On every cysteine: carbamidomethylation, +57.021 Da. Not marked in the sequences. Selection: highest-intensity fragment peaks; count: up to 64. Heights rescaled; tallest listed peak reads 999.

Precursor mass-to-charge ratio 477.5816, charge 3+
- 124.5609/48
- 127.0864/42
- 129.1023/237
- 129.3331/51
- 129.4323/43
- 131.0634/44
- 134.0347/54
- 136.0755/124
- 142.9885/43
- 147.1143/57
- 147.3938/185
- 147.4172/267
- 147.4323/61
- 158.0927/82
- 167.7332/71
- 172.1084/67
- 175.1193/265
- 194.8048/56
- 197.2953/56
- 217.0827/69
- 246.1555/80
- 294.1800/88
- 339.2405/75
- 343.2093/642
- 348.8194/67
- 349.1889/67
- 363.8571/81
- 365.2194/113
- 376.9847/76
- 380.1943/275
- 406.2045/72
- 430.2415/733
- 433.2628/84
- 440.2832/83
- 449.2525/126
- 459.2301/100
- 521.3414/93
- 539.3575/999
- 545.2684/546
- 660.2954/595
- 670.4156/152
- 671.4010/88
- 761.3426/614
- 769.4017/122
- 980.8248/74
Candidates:
* KPLTVMTDDSPAR (almost certain)
Elemental formula: C60H103N17O21S | Error: -0.4 ppm | Matched intensity: 62% | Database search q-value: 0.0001 | From protein: Endoplasmic reticulum lectin 1 (LOC113497153, A0A7E5VVJ3) | Order not shown by the fragments: K1-L3
Fragment annotation: 539.3575 -> b5; 430.2415 -> y4; 343.2093 -> y3; 761.3426 -> y7; 660.2954 -> y6; 545.2684 -> y5; 175.1193 -> y1; 521.3414 -> b5-H2O; 440.2832 -> b4; 158.0927 -> y1-NH3; 246.1555 -> y2; 339.2405 -> b3; 217.0827 -> TD internal; 172.1084 -> y3²⁺

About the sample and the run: The study covers Spodoptera frugiperda and Trichoplusia ni. The sample: strain: High Five; material: cells; extract: tryptic peptides, high pH reversed-phase prefractionated; method: MaxQuant Andromeda peak list, HCD FTMS. Digestion enzyme: trypsin. Multiply charged fragments may be listed at their singly charged m/z, since the data were charge-deconvoluted.